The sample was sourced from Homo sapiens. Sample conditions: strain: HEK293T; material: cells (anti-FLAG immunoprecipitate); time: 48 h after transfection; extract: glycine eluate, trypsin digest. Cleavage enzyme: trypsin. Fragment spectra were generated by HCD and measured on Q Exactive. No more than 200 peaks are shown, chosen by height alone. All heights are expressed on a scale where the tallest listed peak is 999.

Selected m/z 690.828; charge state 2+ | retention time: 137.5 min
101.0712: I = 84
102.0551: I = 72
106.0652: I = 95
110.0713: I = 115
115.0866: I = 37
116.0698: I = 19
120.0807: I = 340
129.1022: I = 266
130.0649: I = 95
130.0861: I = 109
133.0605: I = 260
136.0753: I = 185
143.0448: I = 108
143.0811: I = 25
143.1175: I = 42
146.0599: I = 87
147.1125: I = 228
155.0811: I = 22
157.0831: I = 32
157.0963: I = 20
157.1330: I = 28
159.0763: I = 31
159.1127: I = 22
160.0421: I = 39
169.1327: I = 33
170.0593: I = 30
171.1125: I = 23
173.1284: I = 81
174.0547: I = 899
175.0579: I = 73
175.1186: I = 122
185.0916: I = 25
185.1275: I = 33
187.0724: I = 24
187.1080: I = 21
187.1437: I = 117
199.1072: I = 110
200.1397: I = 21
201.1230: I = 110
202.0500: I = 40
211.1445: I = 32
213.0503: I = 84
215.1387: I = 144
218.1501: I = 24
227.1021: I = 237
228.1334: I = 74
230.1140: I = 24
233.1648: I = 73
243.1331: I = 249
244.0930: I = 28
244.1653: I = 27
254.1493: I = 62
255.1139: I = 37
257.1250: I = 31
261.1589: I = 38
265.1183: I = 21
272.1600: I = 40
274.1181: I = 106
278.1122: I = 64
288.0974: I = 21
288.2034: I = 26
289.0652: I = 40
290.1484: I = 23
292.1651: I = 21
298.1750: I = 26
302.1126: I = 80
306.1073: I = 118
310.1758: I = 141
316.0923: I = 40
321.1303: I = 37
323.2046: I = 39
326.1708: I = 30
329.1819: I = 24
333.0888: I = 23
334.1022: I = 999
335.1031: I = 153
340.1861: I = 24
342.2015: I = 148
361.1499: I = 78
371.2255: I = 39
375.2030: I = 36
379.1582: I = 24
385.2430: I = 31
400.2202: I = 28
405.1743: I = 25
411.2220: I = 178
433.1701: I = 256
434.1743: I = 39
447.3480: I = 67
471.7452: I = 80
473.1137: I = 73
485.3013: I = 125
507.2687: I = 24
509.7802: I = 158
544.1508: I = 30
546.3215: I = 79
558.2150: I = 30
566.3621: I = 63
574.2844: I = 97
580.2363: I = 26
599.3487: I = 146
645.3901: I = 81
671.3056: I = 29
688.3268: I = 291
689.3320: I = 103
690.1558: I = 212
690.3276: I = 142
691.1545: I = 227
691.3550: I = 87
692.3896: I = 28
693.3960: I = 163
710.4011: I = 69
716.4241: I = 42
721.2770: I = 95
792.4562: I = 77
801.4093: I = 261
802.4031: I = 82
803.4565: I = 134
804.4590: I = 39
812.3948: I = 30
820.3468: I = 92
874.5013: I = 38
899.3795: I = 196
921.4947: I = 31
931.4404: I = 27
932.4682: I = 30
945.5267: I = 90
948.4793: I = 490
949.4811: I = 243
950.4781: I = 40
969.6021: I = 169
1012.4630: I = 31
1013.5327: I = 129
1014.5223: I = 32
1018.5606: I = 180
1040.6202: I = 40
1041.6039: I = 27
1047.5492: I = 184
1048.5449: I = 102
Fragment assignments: 120.0807: immonium F | 129.1022: y1-18 | 130.0861: y1-17 | 136.0753: immonium Y | 147.1125: y1 | 292.1651: y2-18 | 306.1073: a2 | 310.1758: y2 | 316.0923: b2-18 | 334.1022: b2 | 335.1031: b2 M+1 | 361.1499: int. NYT-18 | 375.2030: int. FIN | 379.1582: int. NYT | 405.1743: a3 | 411.2220: y3 | 433.1701: b3 | 434.1743: b3 M+1 | 574.2844: y4 | 580.2363: b4 | 671.3056: y5-17 | 688.3268: y5 | 689.3320: y5 M+1 | 801.4093: y6 | 948.4793: y7 | 949.4811: y7 M+1 | 950.4781: y7 M+2 | 1047.5492: y8 | 1048.5449: y8 M+1
Best candidate: DW[Dioxidation]VFINYTYK
Reliability: 0.70
Could also be: DW[Dioxidation]VFLNYTYK, probability 0.15
Measured neutral mass: 1379.641 Da